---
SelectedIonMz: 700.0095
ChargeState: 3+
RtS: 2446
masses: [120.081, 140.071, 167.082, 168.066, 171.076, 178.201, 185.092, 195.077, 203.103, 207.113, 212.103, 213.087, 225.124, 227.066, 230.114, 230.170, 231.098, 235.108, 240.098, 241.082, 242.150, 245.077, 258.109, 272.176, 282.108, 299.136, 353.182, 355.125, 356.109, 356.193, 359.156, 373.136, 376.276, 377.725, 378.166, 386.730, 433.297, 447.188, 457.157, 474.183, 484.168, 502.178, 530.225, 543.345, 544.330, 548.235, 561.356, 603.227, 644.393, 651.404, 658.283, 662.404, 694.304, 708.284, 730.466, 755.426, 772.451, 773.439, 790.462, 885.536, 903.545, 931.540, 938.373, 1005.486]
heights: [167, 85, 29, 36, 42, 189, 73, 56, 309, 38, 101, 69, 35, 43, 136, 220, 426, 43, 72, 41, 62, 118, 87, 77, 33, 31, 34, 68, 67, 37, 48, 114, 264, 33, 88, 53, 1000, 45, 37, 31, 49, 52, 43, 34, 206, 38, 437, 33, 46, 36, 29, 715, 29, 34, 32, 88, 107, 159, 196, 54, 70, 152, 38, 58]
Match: TEFSTQEDEQLQTQGK[TMT6plex]
Assignment confidence: 99%
Modified residues: a TMT 6/10/11-plex tag on K16; Calculated mass: 2097.0065 Da; Error: +0.1 ppm; Bond coverage: 10 of 15; Organism: Mus musculus; Neutral mass: 2097.007 Da; Residues the ladder does not order: T1-E2, S4-Q6, E7-D8, E9-Q10
Peaks accounted for: y1 = 376.276 | y2 = 433.297 | y3 = 561.356 | y4 = 662.404 | y5 = 790.462 | y6 = 903.545 | b2 = 231.098 | b3 = 378.166 | b6 = 694.304 | b8 = 938.373 | y3-H2O = 543.345 | y3-NH3 = 544.330 | y4-H2O = 644.393 | y5-H2O = 772.451 | y5-NH3 = 773.439 | y5-H2O++ = 386.730 | y6-H2O = 885.536 | b2-H2O = 213.087 | b4-H2O = 447.188 | b5-H2O = 548.235 | a2 = 203.103 | internal FS-CO = 207.113 | internal TQ-H2O = 212.103 | internal ED-H2O = 227.066 | internal TQ = 230.114 | internal FS = 235.108 | internal QE-H2O = 240.098 | internal QL = 242.150 | internal ED = 245.077 | internal QE = 258.109 | internal QED-H2O = 355.125 | internal TQE = 359.156 | internal QED = 373.136 | internal TQED = 474.183 | internal QEDE = 502.178 | imm. F = 120.081 | whole tag = 230.170

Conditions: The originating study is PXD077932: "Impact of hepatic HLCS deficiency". This sample is of Mus musculus origin. Sample conditions: run type: fraction series; material: liver; genotype: Hlcs floxed; time: 24 h fasted; tmt mix: eGFP-injected control and iCre-injected Hlcs liver knockout; fraction: 17. The sample was digested using trypsin. Which instrument and fragmentation? Orbitrap Fusion Lumos and HCD.